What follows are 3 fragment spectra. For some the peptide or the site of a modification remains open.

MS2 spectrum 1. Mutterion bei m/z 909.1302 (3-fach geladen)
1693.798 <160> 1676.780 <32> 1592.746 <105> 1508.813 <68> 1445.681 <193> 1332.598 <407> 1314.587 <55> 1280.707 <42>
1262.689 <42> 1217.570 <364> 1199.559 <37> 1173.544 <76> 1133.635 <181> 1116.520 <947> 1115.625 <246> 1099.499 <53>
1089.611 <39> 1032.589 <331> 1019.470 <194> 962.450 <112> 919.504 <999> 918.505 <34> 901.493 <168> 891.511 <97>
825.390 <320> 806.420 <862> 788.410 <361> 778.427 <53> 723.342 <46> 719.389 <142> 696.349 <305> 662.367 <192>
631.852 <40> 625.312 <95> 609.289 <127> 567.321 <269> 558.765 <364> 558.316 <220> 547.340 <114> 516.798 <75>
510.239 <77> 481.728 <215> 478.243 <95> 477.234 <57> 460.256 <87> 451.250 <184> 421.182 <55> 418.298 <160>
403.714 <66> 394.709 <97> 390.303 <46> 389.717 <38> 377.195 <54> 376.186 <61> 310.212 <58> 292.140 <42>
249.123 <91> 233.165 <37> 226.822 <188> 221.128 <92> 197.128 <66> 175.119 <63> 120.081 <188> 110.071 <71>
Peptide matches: {"(+304.21)-IEDGSLITFLDTPGHEAFTAMR": 0.65, "(+304.21)-LEDGSLITFLDTPGHEAFTAMR": 0.35}
These differ only by I and L, which have the same mass.
Identified fragments, taking the likeliest candidate: b6 (919.504), y10 (1116.520), b5 (806.420), y12 (1332.598), y11 (1217.570), y10^2+ (558.765), b5-H2O (788.410), b7 (1032.589), y7 (825.390), y6 (696.349), b8-H2O (1115.625), y8^2+ (481.728), y9 (1019.470), y13 (1445.681), b3 (662.367), F immonium (120.081), b8 (1133.635), b6-H2O (901.493), b1 (418.298), y15 (1693.798), b4 (719.389), y11^2+ (609.289), b2 (547.340), y8 (962.450), y14 (1592.746), a6 (891.511), y5 (625.312), y4 (478.243), TF-CO internal (221.128), TF internal (249.123), y9^2+ (510.239), H immonium (110.071), b11 (1508.813), y1 (175.119), FLD internal (376.186), TFLD internal (477.234), PGHE internal (421.182), y12-H2O (1314.587), y3 (377.195), a5 (778.427), y10-NH3 (1099.499), y13^2+ (723.342), a1 (390.303), PGH internal (292.140), b9-H2O (1262.689), b9 (1280.707), y11-H2O (1199.559), y15-NH3 (1676.780)

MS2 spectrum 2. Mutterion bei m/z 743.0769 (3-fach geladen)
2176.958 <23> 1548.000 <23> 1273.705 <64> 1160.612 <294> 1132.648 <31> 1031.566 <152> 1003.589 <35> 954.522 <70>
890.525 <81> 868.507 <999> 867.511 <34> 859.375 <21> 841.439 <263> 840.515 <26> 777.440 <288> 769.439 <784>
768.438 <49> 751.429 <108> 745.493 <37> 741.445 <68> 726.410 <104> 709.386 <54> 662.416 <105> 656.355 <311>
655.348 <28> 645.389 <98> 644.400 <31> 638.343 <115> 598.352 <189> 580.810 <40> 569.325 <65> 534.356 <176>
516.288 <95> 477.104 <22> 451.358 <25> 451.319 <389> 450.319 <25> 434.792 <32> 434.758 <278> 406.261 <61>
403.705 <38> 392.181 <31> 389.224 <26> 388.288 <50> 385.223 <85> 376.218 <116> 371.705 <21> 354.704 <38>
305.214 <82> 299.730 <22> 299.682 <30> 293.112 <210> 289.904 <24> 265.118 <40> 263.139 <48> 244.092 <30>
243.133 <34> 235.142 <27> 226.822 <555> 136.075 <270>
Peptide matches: {"(+304.21)-TYSIVYELIDQM(+15.99)K(+304.21)": 0.99}
Formula: C89[13C]14H165N17[15N]4O30S
Error: -0.6 ppm
Share of listed intensity explained: 75%
Order not fixed by the main ion series: none
Identified fragments: b5 (868.507), b4 (769.439), y1 (451.319), b3 (656.355), b7 (1160.612), y4-CH4SO (777.440), Y immonium (136.075), y4 (841.439), YE internal (293.112), y2 (598.352), y2-CH4SO (534.356), b6 (1031.566), b3-H2O (638.343), b4-H2O (751.429), y3-CH4SO (662.416), y3 (726.410), intact tag (305.214), y5-CH4SO (890.525), y5 (954.522), a4 (741.445), b2 (569.325), b8 (1273.705), b1 (406.261), y3-NH3 (709.386), VY internal (263.139), YE-CO internal (265.118), EL internal (243.133), VYE internal (392.181), y7-CH4SO (1132.648), DQ internal (244.092), y2^2+ (299.682), VY-CO internal (235.142), a5 (840.515)

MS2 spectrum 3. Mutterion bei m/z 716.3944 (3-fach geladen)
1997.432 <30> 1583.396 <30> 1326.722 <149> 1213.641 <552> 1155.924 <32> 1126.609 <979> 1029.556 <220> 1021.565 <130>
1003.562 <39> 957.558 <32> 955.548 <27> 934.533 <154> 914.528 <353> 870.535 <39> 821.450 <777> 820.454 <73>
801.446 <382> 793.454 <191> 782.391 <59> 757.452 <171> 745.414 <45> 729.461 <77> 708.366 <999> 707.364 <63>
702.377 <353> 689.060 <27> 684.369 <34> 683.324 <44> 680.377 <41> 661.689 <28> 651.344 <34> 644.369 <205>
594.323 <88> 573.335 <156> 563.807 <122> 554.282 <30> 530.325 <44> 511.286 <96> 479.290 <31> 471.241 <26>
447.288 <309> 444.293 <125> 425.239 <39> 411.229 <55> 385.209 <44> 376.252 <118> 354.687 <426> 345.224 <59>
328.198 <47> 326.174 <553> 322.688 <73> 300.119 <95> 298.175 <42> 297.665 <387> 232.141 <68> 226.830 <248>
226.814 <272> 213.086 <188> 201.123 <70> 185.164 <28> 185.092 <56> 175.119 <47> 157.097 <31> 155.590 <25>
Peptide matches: {"(+304.21)-AAM(+15.99)GGLLSPDIVEEVLGR": 0.99}
Formula: C87[13C]7H160N22[15N]2O30S
Error: -0.7 ppm
Share of listed intensity explained: 73%
Order not fixed by the main ion series: none
Identified fragments: b5 (708.366), y10 (1126.609), b6 (821.450), y11 (1213.641), y7 (801.446), y8 (914.528), y6 (702.377), b2 (447.288), y9 (1029.556), b5-CH4SO (644.369), a6 (793.454), PD internal (213.086), b6-CH4SO (757.452), y5 (573.335), b7 (934.533), y12 (1326.722), b8 (1021.565), y4 (444.293), y10^2+ (563.807), b1 (376.252), SPD internal (300.119), b3 (594.323), LS internal (201.123), y2 (232.141), y3 (345.224), SP internal (185.092), y3-NH3 (328.198), y1 (175.119), b3-CH4SO (530.325), PDIVEE internal (683.324), LSP internal (298.175), b8-H2O (1003.562), b7-CH4SO (870.535), PDIV internal (425.239), y6-H2O (684.369), b4 (651.344), SP-CO internal (157.097), PDIVE internal (554.282), IVEE internal (471.241)

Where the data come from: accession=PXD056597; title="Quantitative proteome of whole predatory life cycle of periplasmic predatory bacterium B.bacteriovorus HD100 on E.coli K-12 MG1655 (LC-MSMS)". The sample originates from Bdellovibrio bacteriovorus HD100. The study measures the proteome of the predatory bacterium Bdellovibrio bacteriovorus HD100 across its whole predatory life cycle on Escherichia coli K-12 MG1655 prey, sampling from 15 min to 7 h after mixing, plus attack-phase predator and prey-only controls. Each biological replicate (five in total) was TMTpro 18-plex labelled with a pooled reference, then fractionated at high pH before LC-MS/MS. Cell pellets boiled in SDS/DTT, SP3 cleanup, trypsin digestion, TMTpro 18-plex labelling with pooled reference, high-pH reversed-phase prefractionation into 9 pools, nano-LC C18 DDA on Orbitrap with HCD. Digestion: trypsin. For these measurements the instrument was Orbitrap Fusion Lumos.